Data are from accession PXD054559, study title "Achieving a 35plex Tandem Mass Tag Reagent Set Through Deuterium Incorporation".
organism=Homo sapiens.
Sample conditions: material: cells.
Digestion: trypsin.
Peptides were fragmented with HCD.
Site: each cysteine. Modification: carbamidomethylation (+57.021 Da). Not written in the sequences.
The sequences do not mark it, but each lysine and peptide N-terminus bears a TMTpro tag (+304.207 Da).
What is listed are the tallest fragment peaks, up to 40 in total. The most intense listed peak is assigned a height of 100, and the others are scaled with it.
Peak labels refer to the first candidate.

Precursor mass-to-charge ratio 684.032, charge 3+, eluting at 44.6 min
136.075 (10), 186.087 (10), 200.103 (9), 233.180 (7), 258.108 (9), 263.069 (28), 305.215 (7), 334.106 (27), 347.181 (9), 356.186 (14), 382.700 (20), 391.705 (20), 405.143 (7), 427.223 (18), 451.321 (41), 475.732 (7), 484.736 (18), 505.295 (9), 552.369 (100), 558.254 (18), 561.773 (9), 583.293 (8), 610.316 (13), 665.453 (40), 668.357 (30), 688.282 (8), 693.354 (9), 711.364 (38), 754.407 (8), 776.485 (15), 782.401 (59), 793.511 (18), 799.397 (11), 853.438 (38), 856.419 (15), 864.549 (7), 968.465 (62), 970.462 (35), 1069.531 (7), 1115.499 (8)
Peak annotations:
* 451.321 = y1
* 552.369 = y2
* 665.453 = y3
* 793.511 = y4
* 864.549 = y5
* 610.316 = b2
* 711.364 = b3
* 782.401 = b4
* 853.438 = b5
* 968.465 = b6
* 1115.499 = b7
* 776.485 = y4-NH3
* 693.354 = b3-H2O
* 754.407 = a4
* 200.103 = AQ internal
* 258.108 = AAD internal
* 263.069 = DM[Oxidation] internal
* 334.106 = ADM[Oxidation] internal
* 405.143 = AADM[Oxidation] internal
* 305.215 = whole tag
Likeliest peptide: SW[Dioxidation]TAADM[Oxidation]AAQITK (prob. 90%)
Chemical formula: C76[13C]14H146N18[15N]4O29S; Calculated monoisotopic mass: 2049.0698 Da; Explained intensity: 66%; Bond coverage: 11 of 12; Precursor neutral mass: 2049.074 Da